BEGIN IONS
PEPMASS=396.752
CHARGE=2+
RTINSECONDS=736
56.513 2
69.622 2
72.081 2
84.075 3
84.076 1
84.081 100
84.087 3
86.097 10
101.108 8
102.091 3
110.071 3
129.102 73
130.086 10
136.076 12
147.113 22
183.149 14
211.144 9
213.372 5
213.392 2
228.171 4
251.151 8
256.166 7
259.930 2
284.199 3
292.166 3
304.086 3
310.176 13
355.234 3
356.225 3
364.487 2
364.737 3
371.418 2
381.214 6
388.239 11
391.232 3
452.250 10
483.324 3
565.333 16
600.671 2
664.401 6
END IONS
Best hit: KVIAAYK
ID confidence: very high
Modified residues: none
Backbone bonds with an ion: 6 of 6
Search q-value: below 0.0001
Precursor neutral mass: 791.489 Da
Peak labels: y1 = 147.11, y2 = 310.18, y3 = 381.21, y4 = 452.25, y5 = 565.33, y6 = 664.40, b2 = 228.17, b5 = 483.32, y1-H2O = 129.10, y1-NH3 = 130.09, y2-H2O = 292.17, b2-NH3 = 211.14, a1 = 101.11, prec-NH3^2 = 388.24, IAA internal = 256.17, VIAA internal = 355.23, immonium V = 72.08, immonium K-NH3 = 84.08, immonium L/I = 86.10, immonium Y = 136.08

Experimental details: The sample material stems from Maribacter sp. MAR_2009_72. Sample conditions: strain: MAR_2009_72 (DSM 29384); material: cells; medium: HaHa_100V with 0.3 g/L casamino acids; treatment: galactose; dose: 2 g/L; time: harvest at OD600 0.25. enzyme=trypsin. Instrument: Q Exactive HF; fragmentation: HCD.